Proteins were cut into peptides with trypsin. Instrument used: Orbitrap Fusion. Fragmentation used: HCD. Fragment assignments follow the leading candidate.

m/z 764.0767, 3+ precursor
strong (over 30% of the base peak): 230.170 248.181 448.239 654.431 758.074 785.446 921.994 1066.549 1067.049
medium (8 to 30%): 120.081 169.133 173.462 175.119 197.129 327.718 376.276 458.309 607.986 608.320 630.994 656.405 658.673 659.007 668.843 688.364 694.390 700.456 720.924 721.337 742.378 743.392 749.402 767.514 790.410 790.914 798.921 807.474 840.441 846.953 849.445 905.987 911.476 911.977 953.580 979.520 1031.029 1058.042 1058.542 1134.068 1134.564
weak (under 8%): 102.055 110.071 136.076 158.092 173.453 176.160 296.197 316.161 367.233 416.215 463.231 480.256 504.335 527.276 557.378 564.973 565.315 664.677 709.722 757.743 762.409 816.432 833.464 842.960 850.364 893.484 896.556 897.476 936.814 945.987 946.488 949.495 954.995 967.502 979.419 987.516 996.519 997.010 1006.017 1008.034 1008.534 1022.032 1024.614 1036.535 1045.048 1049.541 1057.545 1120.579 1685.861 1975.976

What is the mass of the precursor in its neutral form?
2289.208 Da; that is (m/z − 1.00728) times 3.

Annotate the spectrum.
175.119  y1
480.256  y4
694.390  y6
807.474  y7
656.405  y9++
720.924  y10++
785.446  y11++
842.960  y12++
893.484  y13++
921.994  y14++
448.239  b1
721.337  b4
979.419  b6
668.843  b7++
742.378  b8++
798.921  b9++
849.445  b10++
905.987  b11++
979.520  b12++
1008.034  b13++
158.092  y1-NH3
316.161  y3-NH3
463.231  y4-NH3
790.410  b9-NH3++
840.441  b10-H2O++
897.476  b11-NH3++
1049.541  b14-H2O++
758.074  p-H2O+++
102.055  imm E
120.081  imm F
230.170  whole tag
790.914  b9-NH3++ iso1
1008.534  b13++ iso1

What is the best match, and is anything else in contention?
[TMT6plex]-W[Dioxidation]GTDEEK[TMT6plex]FITIFGTR
How sure: 0.90

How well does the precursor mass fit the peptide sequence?
The error is +1.6 ppm relative to the theoretical m/z of 764.0755.

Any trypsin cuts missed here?
Total missed: 1 (after K7).